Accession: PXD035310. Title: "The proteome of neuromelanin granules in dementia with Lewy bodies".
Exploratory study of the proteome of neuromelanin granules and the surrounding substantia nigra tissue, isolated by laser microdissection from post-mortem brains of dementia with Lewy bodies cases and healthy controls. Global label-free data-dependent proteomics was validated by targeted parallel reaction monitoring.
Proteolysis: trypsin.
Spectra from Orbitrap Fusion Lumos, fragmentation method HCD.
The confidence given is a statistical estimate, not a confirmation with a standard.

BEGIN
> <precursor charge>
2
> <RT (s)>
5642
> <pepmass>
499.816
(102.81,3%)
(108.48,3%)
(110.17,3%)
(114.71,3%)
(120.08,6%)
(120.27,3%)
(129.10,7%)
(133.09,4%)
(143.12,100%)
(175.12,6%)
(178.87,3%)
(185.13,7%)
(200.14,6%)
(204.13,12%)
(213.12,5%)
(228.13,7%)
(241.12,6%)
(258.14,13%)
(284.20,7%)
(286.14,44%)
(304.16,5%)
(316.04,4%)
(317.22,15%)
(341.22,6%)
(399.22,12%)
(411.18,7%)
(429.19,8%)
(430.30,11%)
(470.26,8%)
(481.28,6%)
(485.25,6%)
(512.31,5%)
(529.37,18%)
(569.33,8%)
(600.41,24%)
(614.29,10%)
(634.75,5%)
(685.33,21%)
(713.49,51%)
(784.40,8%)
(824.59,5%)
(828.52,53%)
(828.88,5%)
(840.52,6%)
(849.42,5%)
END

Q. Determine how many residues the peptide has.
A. It contains 9 residues.

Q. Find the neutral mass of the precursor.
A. From (m/z − 1.00728) × 2 we get 997.617 Da.

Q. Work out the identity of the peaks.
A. 204.13 y2 +GK | 317.22 y3 +L | 430.30 y4 +L | 529.37 y5 +V | 600.41 y6 +A | 713.49 y7 +L | 828.52 y8 +D | 286.14 b2 +(+57.02)-ID | 399.22 b3 +L | 470.26 b4 +A | 569.33 b5 +V | 129.10 y1-H2O | 143.12 a1 | 258.14 a2 | 185.13 int(LA) | 284.20 int(LAV)

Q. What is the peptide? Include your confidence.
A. (+57.02)-IDLAVLLGK, 85%; or something else, 15%

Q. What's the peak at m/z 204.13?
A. That peak, m/z 204.13, is y2: the last 2 residues (GK), charge 1+.

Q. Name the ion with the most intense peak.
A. m/z 143.12 is due to a1, that is, the first residue (I), charge 1+, minus CO.

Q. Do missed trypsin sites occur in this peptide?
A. The peptide contains none.

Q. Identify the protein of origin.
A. Ubiquitin-associated protein 2-like (UBAP2L, Q14157), residues 282 to 290.